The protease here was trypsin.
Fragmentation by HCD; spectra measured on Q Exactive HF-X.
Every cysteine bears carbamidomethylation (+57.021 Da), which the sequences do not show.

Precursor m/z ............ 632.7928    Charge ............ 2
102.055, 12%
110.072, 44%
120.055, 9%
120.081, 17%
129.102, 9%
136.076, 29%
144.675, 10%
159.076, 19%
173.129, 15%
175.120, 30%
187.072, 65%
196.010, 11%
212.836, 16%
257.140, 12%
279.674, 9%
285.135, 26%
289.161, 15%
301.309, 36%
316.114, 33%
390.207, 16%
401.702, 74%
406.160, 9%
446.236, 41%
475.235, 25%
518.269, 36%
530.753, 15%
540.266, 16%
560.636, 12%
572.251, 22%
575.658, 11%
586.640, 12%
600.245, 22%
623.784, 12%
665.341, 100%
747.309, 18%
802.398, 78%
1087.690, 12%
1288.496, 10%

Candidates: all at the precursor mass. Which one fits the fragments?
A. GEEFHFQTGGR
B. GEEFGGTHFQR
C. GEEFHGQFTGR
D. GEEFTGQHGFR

Chosen: A (GEEFHFQTGGR). b and y ions that find a matching peak: 12 for A, 6 for B, 8 for C and 6 for D.

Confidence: 99%
Annotation:
102.055,immonium E
110.072,immonium H
120.081,immonium F
159.076,a2
175.120,y1
187.072,b2
257.140,int(FH-CO)
285.135,int(FH)
289.161,y3
316.114,b3
390.207,y4
401.702,y7++
406.160,int(EEF)
475.235,y8++
518.269,y5
530.753,y9-H2O++
572.251,a5
600.245,b5
623.784,p-H2O++
665.341,y6
747.309,b6
802.398,y7